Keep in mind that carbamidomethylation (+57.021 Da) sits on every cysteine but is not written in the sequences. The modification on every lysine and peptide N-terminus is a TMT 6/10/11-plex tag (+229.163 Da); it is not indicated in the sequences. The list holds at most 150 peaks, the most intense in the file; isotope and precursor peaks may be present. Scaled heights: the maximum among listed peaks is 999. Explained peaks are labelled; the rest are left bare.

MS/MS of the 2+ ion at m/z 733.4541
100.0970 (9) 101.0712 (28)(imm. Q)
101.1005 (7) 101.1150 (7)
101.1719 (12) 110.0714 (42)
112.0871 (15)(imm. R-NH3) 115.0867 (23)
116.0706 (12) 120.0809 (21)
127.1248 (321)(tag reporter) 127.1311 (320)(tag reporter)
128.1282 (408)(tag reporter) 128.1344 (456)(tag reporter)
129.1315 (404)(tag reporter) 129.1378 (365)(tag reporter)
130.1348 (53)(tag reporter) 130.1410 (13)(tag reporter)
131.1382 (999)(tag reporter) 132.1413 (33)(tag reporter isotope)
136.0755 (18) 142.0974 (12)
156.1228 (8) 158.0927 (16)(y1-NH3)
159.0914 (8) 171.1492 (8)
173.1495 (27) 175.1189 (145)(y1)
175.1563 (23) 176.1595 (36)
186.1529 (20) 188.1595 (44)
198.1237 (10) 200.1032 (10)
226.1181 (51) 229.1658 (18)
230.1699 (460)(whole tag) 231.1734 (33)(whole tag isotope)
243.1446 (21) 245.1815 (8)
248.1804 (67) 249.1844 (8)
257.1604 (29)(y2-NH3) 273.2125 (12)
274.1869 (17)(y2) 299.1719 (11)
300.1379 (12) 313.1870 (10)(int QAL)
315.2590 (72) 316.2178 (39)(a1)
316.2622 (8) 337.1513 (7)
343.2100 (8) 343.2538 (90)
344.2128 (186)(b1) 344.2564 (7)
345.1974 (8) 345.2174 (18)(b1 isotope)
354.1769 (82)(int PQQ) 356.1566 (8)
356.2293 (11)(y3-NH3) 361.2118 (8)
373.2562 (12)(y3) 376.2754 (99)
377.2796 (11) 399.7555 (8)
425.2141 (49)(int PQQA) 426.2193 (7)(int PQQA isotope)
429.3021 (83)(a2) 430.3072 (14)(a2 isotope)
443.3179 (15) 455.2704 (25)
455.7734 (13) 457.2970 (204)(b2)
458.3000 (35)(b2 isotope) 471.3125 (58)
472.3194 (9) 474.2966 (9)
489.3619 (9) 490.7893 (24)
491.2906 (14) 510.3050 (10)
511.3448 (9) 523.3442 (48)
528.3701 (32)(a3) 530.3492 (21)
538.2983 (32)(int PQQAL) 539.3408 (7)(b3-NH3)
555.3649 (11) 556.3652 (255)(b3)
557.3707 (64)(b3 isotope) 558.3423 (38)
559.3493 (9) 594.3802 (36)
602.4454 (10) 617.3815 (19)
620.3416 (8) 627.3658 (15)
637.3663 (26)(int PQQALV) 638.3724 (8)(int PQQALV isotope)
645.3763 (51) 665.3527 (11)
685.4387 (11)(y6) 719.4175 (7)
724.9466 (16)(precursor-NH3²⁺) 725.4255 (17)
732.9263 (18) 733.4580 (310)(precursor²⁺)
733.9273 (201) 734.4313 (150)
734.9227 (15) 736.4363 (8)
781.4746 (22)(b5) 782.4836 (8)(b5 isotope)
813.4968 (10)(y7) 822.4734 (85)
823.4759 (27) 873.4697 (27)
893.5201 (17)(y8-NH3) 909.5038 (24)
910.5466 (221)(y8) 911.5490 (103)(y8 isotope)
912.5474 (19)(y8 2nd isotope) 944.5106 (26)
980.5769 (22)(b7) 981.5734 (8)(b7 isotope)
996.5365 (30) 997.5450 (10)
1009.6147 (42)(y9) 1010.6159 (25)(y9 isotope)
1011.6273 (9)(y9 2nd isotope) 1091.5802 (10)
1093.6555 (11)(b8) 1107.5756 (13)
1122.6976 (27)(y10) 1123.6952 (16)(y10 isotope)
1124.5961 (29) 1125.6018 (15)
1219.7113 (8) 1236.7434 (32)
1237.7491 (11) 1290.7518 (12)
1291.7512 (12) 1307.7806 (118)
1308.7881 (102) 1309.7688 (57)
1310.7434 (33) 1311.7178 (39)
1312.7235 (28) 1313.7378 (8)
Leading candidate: NLVPQQALVVR, probability 99%
Mods: only the fixed ones
Chemical formula: C63[13C]4H117N18[15N]O17
Mass error: -2.9 ppm
Share of listed intensity explained: 71%
Backbone bonds with an ion: 9 of 10
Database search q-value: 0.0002
From protein: Sodium/potassium-transporting ATPase subunit alpha (ATP1A1, A0A669D2N8)
Position in protein: 155-165
Protein's organism: Oreochromis niloticus
Observed mass: 1464.894 Da
Order not shown by the fragments: Q6-A7
Another precursor seems to contribute: IQSSPMAFK, 2+, precursor 733.92. Ions: y1 376.2754, b2 471.3125, y2 523.3442, b3 558.3423, y3 594.3802, b4 645.3763, y4 725.4255, y5 822.4734, b6 873.4697, y6 909.5038, b7 944.5106, y7 996.5365, b8 1091.5802, y8 1124.5961

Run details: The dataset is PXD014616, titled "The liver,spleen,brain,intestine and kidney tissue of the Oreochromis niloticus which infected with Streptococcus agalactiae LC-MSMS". This one is from Oreochromis niloticus niloticus. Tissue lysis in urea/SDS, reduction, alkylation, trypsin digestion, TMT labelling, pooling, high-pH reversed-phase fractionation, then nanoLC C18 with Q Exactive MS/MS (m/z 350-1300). Sample details: fraction: 10. Protease for the digest: trypsin. The peptide ions were fragmented by HCD; the mass spectrometer was Q Exactive.